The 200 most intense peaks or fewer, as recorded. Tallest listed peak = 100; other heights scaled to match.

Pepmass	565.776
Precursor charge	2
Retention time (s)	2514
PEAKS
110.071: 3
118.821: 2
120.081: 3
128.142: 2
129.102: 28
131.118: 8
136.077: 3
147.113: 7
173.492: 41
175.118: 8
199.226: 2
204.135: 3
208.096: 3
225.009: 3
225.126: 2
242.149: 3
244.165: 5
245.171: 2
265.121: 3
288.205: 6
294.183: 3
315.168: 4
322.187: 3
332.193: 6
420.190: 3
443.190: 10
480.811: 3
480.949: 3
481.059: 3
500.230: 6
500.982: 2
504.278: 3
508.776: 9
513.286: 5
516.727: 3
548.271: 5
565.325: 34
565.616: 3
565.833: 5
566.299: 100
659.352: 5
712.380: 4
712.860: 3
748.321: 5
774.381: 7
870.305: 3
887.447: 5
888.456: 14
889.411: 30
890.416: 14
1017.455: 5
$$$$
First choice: LQDDNQELR, 99%
Modified residues: none; Elemental formula: C45H75N15O19; Backbone bonds with an ion: 6 of 8; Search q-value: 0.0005; Protein: Coiled-coil domain-containing protein 85C (CCDC85C, A6NKD9); Precursor neutral mass: 1129.537 Da; Residues the ladder does not order: N5-E7
Identified fragments:
175.118 y1
288.205 y2
659.352 y5
774.381 y6
889.411 y7
1017.455 y8
242.149 b2
500.230 y8-H2O++
225.126 b2-NH3
890.416 y7 13C

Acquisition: Derived from Homo sapiens. Conditions of this sample: material: immortalized podocytes, streptavidin pulldown; treatment: BioID bait Rac1; genotype: nucleotide-free mutant. Proteolytic enzyme: trypsin. Instrument for these spectra: Orbitrap Fusion.